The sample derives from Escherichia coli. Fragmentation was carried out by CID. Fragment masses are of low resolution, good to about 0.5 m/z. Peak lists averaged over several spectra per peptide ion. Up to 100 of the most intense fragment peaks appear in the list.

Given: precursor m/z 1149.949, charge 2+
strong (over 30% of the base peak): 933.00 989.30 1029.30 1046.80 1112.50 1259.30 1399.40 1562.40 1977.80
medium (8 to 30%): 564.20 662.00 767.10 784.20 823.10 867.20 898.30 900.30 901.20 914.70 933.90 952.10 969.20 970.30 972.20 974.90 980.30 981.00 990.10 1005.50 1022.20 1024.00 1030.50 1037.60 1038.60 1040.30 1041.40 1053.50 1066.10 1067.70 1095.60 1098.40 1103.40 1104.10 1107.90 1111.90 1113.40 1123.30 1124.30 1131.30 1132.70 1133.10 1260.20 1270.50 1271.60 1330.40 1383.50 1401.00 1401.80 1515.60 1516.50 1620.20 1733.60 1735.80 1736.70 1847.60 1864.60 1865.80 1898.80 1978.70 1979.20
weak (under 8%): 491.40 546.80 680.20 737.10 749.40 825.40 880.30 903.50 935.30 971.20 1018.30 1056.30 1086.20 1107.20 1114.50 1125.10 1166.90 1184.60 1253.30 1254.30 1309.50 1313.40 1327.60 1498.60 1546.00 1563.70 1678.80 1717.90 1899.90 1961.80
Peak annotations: 680.20 y6, 737.10 y7 +G, 900.30 y8 +Y, 1029.30 y9 +E, 1259.30 y11 +TE, 1330.40 y12 +A, 1515.60 y14 +NA, 1898.80 y17 +YGY, 564.20 b6, 784.20 b8 +GY, 898.30 b9 +N, 969.20 b10 +A, 1040.30 b11 +A, 1270.50 b13 +TE, 1399.40 b14 +E, 1562.40 b15 +Y, 1733.60 b17 +GN, 1864.60 b18 +M, 1977.80 b19 +I, 1313.40 y12-NH3, 1383.50 y13-H2O, 1498.60 y14-NH3, 767.10 b8-NH3, 880.30 b9-H2O, 1022.20 b11-H2O, 1123.30 b12-H2O, 1253.30 b13-NH3, 1847.60 b18-NH3, 901.20 y8 M+1, 970.30 b10 M+1, 1030.50 y9 M+1, 1041.40 b11 M+1, 1254.30 b13-NH3 M+1, 1260.20 y11 M+1, 1271.60 b13 M+1, 1516.50 y14 M+1, 1899.90 y17 M+1, 1978.70 b19 M+1
Possible sequences: {"GGDGNYGYNAATEEYGNMIDMG": "99%"}
Modifications: none | Monoisotopic mass: 2297.8841 Da | Matched intensity: 40% | Cleavages seen: 13 of 21 | Species: Escherichia coli | Residues whose order the peaks leave open: G1-N5, G7-Y8, T12-E13, D20-G22